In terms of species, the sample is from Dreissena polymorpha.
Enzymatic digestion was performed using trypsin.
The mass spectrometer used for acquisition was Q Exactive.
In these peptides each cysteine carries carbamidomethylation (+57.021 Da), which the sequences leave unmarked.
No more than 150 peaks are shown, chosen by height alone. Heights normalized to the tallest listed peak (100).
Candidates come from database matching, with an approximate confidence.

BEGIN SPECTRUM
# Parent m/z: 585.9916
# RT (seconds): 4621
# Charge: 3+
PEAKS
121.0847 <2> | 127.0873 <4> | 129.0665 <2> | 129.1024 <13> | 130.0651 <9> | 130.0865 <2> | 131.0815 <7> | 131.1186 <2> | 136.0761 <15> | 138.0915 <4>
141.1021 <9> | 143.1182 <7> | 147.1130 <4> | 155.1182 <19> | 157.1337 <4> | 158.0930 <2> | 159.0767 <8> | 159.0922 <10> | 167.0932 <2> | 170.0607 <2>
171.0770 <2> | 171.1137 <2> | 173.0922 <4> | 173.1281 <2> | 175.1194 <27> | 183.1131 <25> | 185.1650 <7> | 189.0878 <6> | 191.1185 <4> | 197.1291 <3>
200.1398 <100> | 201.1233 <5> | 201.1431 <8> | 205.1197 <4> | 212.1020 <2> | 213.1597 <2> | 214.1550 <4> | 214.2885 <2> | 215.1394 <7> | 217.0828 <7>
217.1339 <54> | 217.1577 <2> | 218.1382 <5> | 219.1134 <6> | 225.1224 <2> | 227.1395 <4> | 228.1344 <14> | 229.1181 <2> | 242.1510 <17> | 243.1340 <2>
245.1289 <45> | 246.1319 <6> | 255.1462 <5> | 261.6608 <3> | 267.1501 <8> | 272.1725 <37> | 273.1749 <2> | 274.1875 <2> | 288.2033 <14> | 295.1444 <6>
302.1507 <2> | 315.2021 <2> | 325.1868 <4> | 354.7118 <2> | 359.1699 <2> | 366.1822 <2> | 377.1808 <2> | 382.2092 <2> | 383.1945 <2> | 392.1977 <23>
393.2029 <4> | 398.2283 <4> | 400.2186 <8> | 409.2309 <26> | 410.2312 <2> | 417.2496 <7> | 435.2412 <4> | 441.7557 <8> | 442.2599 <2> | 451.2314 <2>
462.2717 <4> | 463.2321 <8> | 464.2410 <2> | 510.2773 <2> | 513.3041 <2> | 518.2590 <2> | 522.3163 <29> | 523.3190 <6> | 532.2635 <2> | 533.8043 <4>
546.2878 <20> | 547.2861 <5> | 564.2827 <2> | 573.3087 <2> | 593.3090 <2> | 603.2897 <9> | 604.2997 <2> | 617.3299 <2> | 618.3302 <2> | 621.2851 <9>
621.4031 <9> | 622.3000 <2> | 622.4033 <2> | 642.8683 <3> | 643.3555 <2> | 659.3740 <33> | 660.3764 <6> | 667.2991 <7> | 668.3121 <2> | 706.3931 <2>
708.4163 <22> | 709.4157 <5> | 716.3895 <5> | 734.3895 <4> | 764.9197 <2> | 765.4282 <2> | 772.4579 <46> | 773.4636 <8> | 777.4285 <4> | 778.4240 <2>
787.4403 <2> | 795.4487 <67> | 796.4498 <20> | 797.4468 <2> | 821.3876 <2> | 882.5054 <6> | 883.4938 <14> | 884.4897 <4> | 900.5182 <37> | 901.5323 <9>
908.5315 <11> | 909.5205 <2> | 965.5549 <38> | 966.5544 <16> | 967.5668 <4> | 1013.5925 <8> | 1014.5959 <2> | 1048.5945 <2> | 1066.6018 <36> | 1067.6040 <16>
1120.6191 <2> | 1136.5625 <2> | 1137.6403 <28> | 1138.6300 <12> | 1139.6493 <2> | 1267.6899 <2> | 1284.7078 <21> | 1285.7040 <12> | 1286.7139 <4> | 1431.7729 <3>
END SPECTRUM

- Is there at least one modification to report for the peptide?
  No modifications to list.

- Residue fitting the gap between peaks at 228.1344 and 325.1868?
  The residue mass of proline (P) is 97.0528, which matches the gap of 97.0524.

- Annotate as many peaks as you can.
  175.1194 y1, 272.1725 y2, 409.2309 y3, 205.1197 y3++, 522.3163 y4, 261.6608 y4++, 708.4163 y6, 354.7118 y6++, 795.4487 y7, 398.2283 y7++, 908.5315 y8, 965.5549 y9, 1066.6018 y10, 533.8043 y10++, 1137.6403 y11, 1284.7078 y12, 1431.7729 y13, 716.3895 y13++, 764.9197 y14++, 228.1344 b2, 325.1868 b3, 158.0930 y1-NH3, 255.1462 y2-NH3, 1048.5945 y10-H2O, 1120.6191 y11-NH3, 1267.6899 y12-NH3, 734.3895 b14-NH3++, 200.1398 a2, 131.0815 internal TG-CO, 143.1182 internal GI-CO, 159.0767 internal TG, 171.1137 internal GI, 173.0922 internal AT, 173.1281 internal IS-CO, 183.1131 internal IS-H2O, 185.1650 internal VI-CO, 191.1185 internal FA-CO, 201.1233 internal IS, 213.1597 internal VI, 217.1339 internal PF-CO, 219.1134 internal FA, 245.1289 internal PF, 267.1501 internal FF-CO, 295.1444 internal FF, 366.1822 internal FFA, 377.1808 internal FATG, 392.1977 internal PFF, 463.2321 internal PFFA, 564.2827 internal PFFAT, 201.1431 a2 M+1, 218.1382 internal PF-CO M+1, 246.1319 internal PF M+1, 273.1749 y2 M+1, 393.2029 internal PFF M+1, 410.2312 y3 M+1, 523.3190 y4 M+1, 709.4157 y6 M+1, 765.4282 y14++ M+1, 796.4498 y7 M+1, 797.4468 y7 M+2, 966.5544 y9 M+1, 1067.6040 y10 M+1, 1285.7040 y12 M+1, 1286.7139 y12 M+2

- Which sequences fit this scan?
  NLPFFATGISSVIHPR (secure, 99%)

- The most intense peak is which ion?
  The ion a2 accounts for m/z 200.1398: the first 2 residues (NL), charge 1+, minus CO.

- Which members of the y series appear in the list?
  y1, y2, y3, y4, y6, y7, y8, y9, y10, y11, y12, y13 and y14.

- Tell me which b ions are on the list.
  b2 and b3.

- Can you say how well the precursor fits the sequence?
  The computed m/z is 585.9895; the error is therefore +3.5 ppm.